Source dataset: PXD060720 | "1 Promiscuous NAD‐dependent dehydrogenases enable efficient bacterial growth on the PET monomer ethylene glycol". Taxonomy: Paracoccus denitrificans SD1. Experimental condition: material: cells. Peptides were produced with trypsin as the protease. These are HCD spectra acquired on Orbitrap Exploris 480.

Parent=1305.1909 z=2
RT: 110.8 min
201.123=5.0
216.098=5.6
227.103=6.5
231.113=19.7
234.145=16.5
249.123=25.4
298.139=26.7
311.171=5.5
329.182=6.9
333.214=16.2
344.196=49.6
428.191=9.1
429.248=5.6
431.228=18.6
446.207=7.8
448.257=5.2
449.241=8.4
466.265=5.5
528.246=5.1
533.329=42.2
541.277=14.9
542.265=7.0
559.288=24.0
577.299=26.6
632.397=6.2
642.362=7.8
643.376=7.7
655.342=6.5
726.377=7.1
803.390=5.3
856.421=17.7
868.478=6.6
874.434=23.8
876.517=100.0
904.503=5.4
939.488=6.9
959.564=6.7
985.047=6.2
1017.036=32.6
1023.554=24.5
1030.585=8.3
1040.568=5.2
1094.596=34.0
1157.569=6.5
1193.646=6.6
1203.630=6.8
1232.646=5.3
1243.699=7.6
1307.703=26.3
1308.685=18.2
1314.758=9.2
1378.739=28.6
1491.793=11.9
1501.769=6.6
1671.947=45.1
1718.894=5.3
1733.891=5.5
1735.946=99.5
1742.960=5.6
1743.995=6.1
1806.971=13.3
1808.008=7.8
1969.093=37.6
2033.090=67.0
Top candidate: FTLSQPEAPFLANVAM[Oxidation]PFVSIVSK
Probability: 0.99
Formula: C122H189N27O34S | Error: +2.4 ppm | Share of listed intensity explained: 80% | Backbone bonds with an ion: 15 of 23 | Source protein: Extracellular solute-binding protein, family 5 (Pden_1671, A1B2M4) | Location: 166-189 | Organism: Paracoccus denitrificans | Precursor neutral mass: 2608.367 Da | Order not shown by the fragments: F1-T2, L3-S4, P6-E7, P9-L11, P17-F18, S20-I21, S23-K24
Ion assignments:
y8	876.517
y16	1735.946
y19	2033.090
b3-H2O	344.196
y16-CH4SO	1671.947
y5	533.329
y10	1094.596
y19^2+	1017.036
y13	1378.739
internal PEA	298.139
b5	577.299
y12	1307.703
b2	249.123
y9	1023.554
b5-H2O	559.288
b8	874.434
b2-H2O	231.113
b4-H2O	431.228
b8-H2O	856.421
y2	234.145
y3	333.214
y17	1806.971
b4	449.241
internal PFLANV	642.362
internal PFVSIV	643.376
y12-CH4SO	1243.699
internal LSQ	329.182
y16^2+	868.478
y11	1193.646
internal PEAPFL	655.342
internal PE	227.103
y19-CH4SO^2+	985.047
y6	632.397
internal SQ	216.098
internal APFL	429.248
internal LSQ-H2O	311.171
b7	803.390
y16-NH3	1718.894
internal LS	201.123